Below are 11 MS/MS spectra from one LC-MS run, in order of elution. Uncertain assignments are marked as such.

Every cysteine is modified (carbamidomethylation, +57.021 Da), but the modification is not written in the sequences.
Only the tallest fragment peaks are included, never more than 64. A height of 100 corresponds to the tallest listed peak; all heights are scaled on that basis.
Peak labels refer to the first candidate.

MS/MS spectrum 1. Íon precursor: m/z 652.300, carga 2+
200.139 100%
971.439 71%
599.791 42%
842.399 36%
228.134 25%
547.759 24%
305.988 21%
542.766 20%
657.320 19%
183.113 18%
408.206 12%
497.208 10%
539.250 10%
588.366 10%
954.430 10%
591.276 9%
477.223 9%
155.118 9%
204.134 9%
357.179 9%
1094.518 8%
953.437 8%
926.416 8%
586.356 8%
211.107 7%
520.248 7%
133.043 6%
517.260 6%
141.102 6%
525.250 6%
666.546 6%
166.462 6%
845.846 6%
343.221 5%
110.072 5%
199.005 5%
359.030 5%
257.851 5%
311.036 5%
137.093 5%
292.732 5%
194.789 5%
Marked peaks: no ion series assigned
Candidates: no reliable match

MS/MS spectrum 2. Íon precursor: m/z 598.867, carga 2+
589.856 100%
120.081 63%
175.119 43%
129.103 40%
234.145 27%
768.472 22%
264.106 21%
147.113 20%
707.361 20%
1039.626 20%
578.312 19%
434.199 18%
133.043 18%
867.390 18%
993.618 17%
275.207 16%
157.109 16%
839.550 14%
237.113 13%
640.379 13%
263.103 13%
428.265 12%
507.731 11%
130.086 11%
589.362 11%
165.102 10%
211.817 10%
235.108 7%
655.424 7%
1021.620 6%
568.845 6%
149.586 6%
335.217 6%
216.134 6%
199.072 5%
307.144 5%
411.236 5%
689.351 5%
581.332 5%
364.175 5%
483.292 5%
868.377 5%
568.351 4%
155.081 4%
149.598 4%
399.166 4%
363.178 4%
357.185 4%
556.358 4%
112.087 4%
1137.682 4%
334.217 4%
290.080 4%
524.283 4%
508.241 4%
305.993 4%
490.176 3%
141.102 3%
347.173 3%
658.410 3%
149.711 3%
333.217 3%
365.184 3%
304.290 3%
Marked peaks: no ion series assigned
Candidates: none found

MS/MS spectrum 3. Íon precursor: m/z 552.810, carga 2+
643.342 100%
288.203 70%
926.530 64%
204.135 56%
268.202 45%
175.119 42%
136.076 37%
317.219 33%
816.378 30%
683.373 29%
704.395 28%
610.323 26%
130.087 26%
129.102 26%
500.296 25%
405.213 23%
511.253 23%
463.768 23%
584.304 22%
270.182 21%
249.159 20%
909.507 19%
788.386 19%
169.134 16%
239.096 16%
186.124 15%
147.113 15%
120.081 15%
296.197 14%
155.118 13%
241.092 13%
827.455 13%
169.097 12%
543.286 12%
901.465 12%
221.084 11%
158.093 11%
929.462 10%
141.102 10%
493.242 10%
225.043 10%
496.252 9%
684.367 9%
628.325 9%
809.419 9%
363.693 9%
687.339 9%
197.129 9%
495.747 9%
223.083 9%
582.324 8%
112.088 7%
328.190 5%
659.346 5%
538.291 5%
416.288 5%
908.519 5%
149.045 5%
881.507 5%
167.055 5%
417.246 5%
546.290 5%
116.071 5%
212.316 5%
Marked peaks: no ion series assigned
Candidates: no peptide assigned

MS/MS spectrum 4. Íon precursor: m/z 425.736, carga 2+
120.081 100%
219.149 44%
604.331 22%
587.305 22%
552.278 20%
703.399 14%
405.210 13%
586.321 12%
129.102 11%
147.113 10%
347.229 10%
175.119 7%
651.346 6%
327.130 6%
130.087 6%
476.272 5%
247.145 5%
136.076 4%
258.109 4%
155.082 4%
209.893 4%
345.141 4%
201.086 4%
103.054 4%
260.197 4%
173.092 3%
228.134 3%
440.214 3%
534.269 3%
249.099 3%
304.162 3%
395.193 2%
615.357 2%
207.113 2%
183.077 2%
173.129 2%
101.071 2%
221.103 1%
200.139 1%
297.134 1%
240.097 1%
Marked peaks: 147.113 [y1 +K]; 260.197 [y2 +I]; 347.229 [y3 +S]; 476.272 [y4 +E]; 604.331 [y5 +Q]; 703.399 [y6 +V]; 247.145 [b2 +FV]; 129.102 [y1-H2O]; 130.087 [y1-NH3]; 586.321 [y5-H2O]; 587.305 [y5-NH3]; 219.149 [a2]; 200.139 [internal VQ-CO]; 228.134 [internal VQ]; 240.097 [internal QE-H2O]; 258.109 [internal QE]; 327.130 [internal QES-H2O]; 345.141 [internal QES]; 101.071 [immonium Q]; 120.081 [immonium F]
Candidates:
1. FVQESIK - 99%

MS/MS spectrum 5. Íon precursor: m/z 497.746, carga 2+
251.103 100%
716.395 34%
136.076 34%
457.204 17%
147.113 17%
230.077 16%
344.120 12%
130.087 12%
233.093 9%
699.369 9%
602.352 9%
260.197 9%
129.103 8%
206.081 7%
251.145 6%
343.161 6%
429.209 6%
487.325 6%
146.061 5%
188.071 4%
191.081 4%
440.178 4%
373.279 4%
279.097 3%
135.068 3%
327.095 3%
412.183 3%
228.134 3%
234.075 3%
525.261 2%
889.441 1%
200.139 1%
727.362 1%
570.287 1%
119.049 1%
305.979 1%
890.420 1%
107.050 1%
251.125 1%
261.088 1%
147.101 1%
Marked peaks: 147.113 [y1 +K]; 260.197 [y2 +I]; 373.279 [y3 +L]; 487.325 [y4 +N]; 602.352 [y5 +D]; 716.395 [y6 +N]; 279.097 [b2 +DY]; 129.103 [y1-H2O]; 130.087 [y1-NH3]; 699.369 [y6-NH3]; 261.088 [b2-H2O]; 251.103 [a2]; 200.139 [internal NL-CO]; 228.134 [internal NL]; 230.077 [internal ND]; 343.161 [internal DNL]; 344.120 [internal NDN]; 457.204 [internal NDNL]; 136.076 [immonium Y]
Candidates:
1. DYNDNLIK - 98%

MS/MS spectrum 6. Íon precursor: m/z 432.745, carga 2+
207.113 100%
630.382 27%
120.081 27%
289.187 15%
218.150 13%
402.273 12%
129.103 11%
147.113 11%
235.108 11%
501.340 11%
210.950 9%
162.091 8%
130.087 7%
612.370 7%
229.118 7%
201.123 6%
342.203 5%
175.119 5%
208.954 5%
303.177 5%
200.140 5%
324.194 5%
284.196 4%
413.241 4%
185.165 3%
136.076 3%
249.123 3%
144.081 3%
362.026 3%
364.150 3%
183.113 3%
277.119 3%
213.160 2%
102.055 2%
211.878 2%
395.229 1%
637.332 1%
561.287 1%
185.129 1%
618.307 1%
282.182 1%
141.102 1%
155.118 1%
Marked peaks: 147.113 [y1 +K]; 218.150 [y2 +A]; 289.187 [y3 +A]; 402.273 [y4 +L]; 501.340 [y5 +V]; 630.382 [y6 +E]; 235.108 [b2 +SF]; 364.150 [b3 +E]; 129.103 [y1-H2O]; 130.087 [y1-NH3]; 200.140 [y2-H2O]; 201.123 [y2-NH3]; 612.370 [y6-H2O]; 207.113 [a2]; 185.129 [internal LA]; 185.165 [internal VL-CO]; 213.160 [internal VL]; 229.118 [internal EV]; 249.123 [internal FE-CO]; 277.119 [internal FE]; 284.196 [internal VLA]; 324.194 [internal EVL-H2O]; 342.203 [internal EVL]; 413.241 [internal EVLA]; 102.055 [immonium E]; 120.081 [immonium F]
Candidates:
1. SFEVLAAK - 98%

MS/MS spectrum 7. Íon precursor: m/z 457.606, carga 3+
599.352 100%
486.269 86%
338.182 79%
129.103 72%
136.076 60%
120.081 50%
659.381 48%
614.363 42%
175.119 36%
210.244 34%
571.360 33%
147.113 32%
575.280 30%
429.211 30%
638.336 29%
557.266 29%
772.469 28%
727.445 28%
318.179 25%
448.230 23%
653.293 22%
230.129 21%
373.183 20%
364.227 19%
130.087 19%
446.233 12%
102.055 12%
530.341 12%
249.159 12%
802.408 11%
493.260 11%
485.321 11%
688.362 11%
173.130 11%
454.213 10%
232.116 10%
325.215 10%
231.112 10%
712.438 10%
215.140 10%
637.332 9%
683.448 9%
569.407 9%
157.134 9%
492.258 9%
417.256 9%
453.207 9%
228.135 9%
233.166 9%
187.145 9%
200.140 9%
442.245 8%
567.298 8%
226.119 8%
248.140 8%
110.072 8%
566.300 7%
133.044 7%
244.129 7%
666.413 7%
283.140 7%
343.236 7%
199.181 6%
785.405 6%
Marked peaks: 147.113 [y1 +K]; 318.179 [y3 +GN]; 446.233 [y4 +Q]; 575.280 [y5 +E]; 688.362 [y6 +I]; 802.408 [y7 +N]; 343.236 [b3 +KLT]; 569.407 [b5 +II]; 683.448 [b6 +N]; 129.103 [y1-H2O]; 130.087 [y1-NH3]; 244.129 [y2-NH3]; 429.211 [y4-NH3]; 557.266 [y5-H2O]; 666.413 [b6-NH3]; 102.055 [immonium E]
Candidates:
1. KLTIINIEQGNK - 98%

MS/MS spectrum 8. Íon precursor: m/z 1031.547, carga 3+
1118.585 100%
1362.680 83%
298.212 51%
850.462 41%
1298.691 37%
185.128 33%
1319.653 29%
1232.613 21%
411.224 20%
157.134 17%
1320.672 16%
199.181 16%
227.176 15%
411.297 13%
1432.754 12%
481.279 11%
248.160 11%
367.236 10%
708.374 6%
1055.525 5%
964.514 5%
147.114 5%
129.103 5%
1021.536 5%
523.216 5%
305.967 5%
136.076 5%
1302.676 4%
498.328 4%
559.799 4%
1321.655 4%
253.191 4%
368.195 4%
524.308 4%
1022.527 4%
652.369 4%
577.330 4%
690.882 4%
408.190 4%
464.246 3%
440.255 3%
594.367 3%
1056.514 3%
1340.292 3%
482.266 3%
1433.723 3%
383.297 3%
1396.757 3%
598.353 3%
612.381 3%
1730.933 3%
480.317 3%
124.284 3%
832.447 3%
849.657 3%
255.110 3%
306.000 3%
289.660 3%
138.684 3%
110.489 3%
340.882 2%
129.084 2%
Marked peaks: no ion series assigned
Candidates: none found

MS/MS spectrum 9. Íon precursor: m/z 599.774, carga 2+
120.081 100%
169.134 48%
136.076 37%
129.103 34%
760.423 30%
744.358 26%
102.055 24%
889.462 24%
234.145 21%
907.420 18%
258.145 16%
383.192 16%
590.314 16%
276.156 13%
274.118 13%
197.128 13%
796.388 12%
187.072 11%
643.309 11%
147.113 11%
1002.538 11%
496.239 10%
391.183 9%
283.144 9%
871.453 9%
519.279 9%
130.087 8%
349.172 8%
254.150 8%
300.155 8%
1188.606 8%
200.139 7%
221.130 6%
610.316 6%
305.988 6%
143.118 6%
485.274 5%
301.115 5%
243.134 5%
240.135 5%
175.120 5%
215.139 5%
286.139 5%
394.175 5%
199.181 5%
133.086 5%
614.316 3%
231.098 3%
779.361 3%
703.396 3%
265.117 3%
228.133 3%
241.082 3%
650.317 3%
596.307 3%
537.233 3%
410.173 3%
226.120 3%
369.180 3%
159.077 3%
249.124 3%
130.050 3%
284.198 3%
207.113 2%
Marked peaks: 147.113 [y1 +K]; 234.145 [y2 +S]; 349.172 [y3 +D]; 496.239 [y4 +F]; 643.309 [y5 +F]; 744.358 [y6 +T]; 907.420 [y7 +Y]; 129.103 [y1-H2O]; 130.087 [y1-NH3]; 274.118 [b3-H2O]; 410.173 [internal FFD]; 120.081 [immonium F]; 136.076 [immonium Y]
Candidates:
1. GSFYTFFDSK - 99%

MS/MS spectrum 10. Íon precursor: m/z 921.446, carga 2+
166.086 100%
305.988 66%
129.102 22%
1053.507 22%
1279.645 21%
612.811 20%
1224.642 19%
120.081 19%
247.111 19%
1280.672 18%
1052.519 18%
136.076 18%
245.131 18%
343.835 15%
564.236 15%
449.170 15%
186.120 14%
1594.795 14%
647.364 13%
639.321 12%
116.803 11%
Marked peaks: no ion series assigned
Candidates: not identified

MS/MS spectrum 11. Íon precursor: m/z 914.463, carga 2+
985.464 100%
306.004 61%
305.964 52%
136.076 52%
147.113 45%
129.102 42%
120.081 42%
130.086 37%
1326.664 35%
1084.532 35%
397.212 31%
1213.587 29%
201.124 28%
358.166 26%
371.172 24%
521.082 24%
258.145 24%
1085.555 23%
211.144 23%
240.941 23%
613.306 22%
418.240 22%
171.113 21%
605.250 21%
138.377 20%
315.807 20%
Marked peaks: 147.113 [y1 +K]; 397.212 [y3 +YS]; 985.464 [y8]; 1084.532 [y9 +V]; 1213.587 [y10 +E]; 1326.664 [y11 +L]; 171.113 [b2 +LG]; 129.102 [y1-H2O]; 130.086 [y1-NH3]; 201.124 [internal IS]; 258.145 [internal GIS]; 136.076 [immonium Y]
Candidates:
1. LGISMLEVTQDMIYSK - 90%

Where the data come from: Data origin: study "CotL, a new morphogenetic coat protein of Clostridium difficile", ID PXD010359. The sample originates from Clostridioides difficile 630. Protease used: trypsin. Recorded with HCD fragmentation (instrument: Q Exactive HF).